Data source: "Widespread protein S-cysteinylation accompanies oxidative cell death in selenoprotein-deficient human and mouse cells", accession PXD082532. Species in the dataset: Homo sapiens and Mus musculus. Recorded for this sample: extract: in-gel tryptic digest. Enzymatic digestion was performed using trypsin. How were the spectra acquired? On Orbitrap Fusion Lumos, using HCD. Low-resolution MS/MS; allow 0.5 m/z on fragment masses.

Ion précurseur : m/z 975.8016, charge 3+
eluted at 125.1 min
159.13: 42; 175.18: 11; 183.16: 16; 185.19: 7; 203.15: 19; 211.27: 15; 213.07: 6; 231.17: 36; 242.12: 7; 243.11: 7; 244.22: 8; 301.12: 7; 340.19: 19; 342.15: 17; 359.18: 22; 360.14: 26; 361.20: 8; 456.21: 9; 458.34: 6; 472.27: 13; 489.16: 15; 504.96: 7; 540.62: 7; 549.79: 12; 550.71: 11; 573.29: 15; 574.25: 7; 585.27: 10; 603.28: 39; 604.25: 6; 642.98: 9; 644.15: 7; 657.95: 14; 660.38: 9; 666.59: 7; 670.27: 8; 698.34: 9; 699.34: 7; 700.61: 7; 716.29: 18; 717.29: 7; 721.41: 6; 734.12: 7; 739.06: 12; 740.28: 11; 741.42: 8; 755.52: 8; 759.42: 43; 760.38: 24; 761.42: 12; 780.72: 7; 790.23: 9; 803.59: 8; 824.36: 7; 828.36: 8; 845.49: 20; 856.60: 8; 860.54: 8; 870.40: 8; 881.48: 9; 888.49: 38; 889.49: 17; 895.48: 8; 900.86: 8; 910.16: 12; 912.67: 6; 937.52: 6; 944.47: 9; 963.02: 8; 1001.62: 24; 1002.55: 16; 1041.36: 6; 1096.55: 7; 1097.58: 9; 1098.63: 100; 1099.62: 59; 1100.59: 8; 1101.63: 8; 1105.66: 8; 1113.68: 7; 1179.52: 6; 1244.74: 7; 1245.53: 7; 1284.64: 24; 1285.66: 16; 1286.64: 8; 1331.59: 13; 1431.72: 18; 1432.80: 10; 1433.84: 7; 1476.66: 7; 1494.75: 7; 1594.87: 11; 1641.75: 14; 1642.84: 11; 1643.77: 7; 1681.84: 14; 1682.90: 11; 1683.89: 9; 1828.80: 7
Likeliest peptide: (+26)-FGEENIEVYHSYFWPLEWTIPSR [0.60]
Assignments: 159.13 Imm-W, 175.18 y(1), 203.15 a(2), 213.07 b(2)-H2O, 231.17 b(2), 244.22 y(2)-H2O, 342.15 b(3)-H2O or y(3)-NH3, 359.18 y(3), 360.14 b(3), 361.20 b(3) isotope, 472.27 y(4), 489.16 b(4), 549.79 y(9)++, 573.29 y(5), 574.25 y(5) isotope, 585.27 b(5)-H2O, 603.28 b(5), 604.25 b(5) isotope, 642.98 y(10)++, 698.34 b(6)-H2O, 716.29 b(6), 717.29 b(6) isotope, 739.06 b(12)-H2O++, 759.42 y(6), 760.38 y(6) isotope, 828.36 b(7)-NH3, 845.49 b(7), 870.40 y(7)-H2O, 888.49 y(7), 889.49 y(7) isotope, 910.16 y(14)++, 944.47 b(8), 963.02 b(15)++, 1001.62 y(8), 1002.55 y(8) isotope, 1096.55 y(17)-H2O++, 1098.63 y(9), 1099.62 y(9) isotope, 1105.66 y(17)++, 1284.64 y(10), 1285.66 y(10) isotope, 1331.59 b(11), 1431.72 y(11), 1432.80 y(11) isotope, 1476.66 b(12)-H2O, 1494.75 b(12), 1594.87 y(12), 1641.75 b(13), 1642.84 b(13) isotope, 1681.84 y(13), 1682.90 y(13) isotope